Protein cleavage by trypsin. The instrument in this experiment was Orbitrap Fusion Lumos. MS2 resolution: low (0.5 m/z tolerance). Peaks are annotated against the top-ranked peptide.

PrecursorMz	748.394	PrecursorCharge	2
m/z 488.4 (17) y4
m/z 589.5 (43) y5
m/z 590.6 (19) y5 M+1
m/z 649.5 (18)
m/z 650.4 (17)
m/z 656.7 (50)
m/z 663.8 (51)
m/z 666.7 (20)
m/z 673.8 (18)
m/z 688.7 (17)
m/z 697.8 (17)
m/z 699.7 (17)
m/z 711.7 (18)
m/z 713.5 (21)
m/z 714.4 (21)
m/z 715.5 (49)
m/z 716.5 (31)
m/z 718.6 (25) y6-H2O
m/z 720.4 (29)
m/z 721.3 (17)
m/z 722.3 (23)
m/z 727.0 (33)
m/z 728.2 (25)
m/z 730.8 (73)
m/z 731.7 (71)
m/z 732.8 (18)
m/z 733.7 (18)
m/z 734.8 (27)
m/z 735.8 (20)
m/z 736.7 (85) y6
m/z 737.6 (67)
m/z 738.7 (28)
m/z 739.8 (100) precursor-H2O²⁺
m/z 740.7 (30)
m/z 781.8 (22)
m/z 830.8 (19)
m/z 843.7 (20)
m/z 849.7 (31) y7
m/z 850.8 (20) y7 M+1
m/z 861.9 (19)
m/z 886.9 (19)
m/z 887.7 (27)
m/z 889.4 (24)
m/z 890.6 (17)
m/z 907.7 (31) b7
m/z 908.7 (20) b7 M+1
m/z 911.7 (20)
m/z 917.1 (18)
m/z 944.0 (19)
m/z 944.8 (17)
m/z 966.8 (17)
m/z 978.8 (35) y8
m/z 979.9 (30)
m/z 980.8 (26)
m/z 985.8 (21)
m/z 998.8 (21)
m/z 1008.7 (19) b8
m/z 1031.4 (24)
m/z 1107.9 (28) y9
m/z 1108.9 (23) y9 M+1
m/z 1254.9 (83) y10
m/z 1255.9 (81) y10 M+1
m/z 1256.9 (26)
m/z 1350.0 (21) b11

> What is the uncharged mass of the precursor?
The calculation (m/z − 1.00728) × 2 returns 1494.773 Da.

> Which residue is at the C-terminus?
Lysine [K].

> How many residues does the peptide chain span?
It contains 12 residues.

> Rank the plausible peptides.
* LQFEELFTNNIK, probability 99%